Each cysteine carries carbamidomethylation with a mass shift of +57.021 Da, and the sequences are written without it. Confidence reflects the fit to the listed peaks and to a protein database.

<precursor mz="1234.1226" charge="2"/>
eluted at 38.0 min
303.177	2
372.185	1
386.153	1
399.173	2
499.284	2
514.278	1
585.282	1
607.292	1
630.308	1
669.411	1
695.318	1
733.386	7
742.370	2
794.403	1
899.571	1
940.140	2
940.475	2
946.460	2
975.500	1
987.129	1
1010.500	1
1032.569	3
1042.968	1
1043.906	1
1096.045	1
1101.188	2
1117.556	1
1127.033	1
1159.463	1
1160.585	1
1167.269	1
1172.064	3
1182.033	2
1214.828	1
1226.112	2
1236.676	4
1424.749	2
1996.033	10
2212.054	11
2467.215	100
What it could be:
* TQAVVDQSDVYTQVLSPFVENK	toss-up, 60%
* anything else	toss-up, 40%
Observed mass: 2466.231 Da
Assigned peaks: y6 (733.386), y9 (1032.569), y12 (1424.749), b5 (499.284), b7 (742.370), y3-H2O (372.185), prec (2467.215)

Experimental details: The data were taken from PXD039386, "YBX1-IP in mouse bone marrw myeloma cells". organism=Mus musculus. Sample details: material: bone marrow myeloma cells; treatment: immunoprecipitation with anti-YBX1 antibody; extract: YBX1 immunoprecipitate, in-gel trypsin digest. Cleaved with trypsin. Precursors were fragmented using CID; instrument: Q Exactive HF.